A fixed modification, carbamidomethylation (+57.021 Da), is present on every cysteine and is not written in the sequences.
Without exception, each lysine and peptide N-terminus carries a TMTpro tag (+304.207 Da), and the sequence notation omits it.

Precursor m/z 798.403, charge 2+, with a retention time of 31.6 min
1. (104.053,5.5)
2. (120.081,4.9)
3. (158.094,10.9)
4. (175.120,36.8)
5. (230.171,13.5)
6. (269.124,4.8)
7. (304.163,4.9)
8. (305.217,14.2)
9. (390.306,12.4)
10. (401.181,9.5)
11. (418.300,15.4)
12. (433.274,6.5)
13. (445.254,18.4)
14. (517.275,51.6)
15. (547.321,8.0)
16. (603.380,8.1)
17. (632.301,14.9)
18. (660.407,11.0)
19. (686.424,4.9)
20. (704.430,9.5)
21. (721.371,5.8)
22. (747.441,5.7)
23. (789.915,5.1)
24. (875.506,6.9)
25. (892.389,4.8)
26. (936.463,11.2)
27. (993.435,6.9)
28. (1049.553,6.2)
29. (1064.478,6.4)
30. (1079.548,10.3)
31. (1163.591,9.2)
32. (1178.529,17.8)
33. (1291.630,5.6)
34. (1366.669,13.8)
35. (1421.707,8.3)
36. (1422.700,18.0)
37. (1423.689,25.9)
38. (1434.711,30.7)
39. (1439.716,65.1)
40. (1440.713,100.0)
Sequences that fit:
1. INATMEDVNER (confidence 90%)
PTMs: only the fixed ones
Calculated mass: 1594.7946 Da
Matched intensity: 40%
Bonds covered: 8 of 10
Precursor neutral mass: 1594.791 Da
Residues whose order the peaks leave open: M5-E6, V8-N9
Peak assignments:
1. (104.053,5.5) "immonium M"
2. (120.081,4.9) "n/a"
3. (158.094,10.9) "y1-NH3"
4. (175.120,36.8) "y1"
5. (230.171,13.5) "n/a"
6. (269.124,4.8) "n/a"
7. (304.163,4.9) "y2"
8. (305.217,14.2) "whole tag"
9. (390.306,12.4) "a1"
10. (401.181,9.5) "y3-NH3"
11. (418.300,15.4) "b1"
12. (433.274,6.5) "n/a"
13. (445.254,18.4) "n/a"
14. (517.275,51.6) "y4"
15. (547.321,8.0) "n/a"
16. (603.380,8.1) "b3"
17. (632.301,14.9) "y5"
18. (660.407,11.0) "n/a"
19. (686.424,4.9) "b4-H2O"
20. (704.430,9.5) "b4"
21. (721.371,5.8) "n/a"
22. (747.441,5.7) "n/a"
23. (789.915,5.1) "n/a"
24. (875.506,6.9) "n/a"
25. (892.389,4.8) "y7"
26. (936.463,11.2) "n/a"
27. (993.435,6.9) "y8"
28. (1049.553,6.2) "n/a"
29. (1064.478,6.4) "y9"
30. (1079.548,10.3) "b7"
31. (1163.591,9.2) "n/a"
32. (1178.529,17.8) "y10"
33. (1291.630,5.6) "n/a"
34. (1366.669,13.8) "n/a"
35. (1421.707,8.3) "b10"
36. (1422.700,18.0) "n/a"
37. (1423.689,25.9) "n/a"
38. (1434.711,30.7) "n/a"
39. (1439.716,65.1) "n/a"
40. (1440.713,100.0) "n/a"

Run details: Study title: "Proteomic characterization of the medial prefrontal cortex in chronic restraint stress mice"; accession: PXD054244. The sample was sourced from Mus musculus. Sample details: material: medial prefrontal cortex. Digest: trypsin. Analysis was carried out on Orbitrap Fusion Lumos.